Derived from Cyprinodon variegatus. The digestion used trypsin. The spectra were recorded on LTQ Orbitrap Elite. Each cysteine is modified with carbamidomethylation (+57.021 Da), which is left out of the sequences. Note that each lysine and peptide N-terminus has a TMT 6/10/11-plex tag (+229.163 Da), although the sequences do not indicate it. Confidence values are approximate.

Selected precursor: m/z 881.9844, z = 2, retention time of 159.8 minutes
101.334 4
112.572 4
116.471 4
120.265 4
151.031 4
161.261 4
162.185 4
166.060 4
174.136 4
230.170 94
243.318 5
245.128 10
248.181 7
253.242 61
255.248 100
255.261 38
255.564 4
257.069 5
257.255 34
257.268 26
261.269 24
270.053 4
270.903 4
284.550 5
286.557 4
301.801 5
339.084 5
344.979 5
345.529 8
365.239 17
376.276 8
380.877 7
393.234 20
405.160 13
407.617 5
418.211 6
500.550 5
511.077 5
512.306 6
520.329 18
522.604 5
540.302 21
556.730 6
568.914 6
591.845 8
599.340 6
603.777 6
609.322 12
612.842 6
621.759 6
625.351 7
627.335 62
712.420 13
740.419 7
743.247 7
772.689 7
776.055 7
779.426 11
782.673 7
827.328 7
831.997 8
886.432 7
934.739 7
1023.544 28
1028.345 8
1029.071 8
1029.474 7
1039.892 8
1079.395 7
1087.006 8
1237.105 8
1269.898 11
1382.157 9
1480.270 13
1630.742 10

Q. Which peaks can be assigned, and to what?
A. 230.170 tag ion | 365.239 a1+ | 376.276 y1+ | 393.234 b1+ | 405.160 PFC internal | 512.306 a2+ | 520.329 y3+ | 540.302 b2+ | 599.340 a3+ | 609.322 b3-H2O+ | 627.335 b3+ | 712.420 a4+ | 740.419 b4+ | 779.426 y5+ | 1023.544 y7+

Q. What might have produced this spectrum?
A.
#1 YFSLPFCVGSK [99%]

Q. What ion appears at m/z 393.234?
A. The annotation at m/z 393.234 is b1+, which stands for the first residue (Y), charge 1+.

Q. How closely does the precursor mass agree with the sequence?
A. We calculate m/z 881.9838, so the error is +0.7 ppm.

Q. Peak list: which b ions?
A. b1, b2, b3 and b4.

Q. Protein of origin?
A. Transmembrane 9 superfamily member (A0A3Q2CEX6), residues 57 to 67.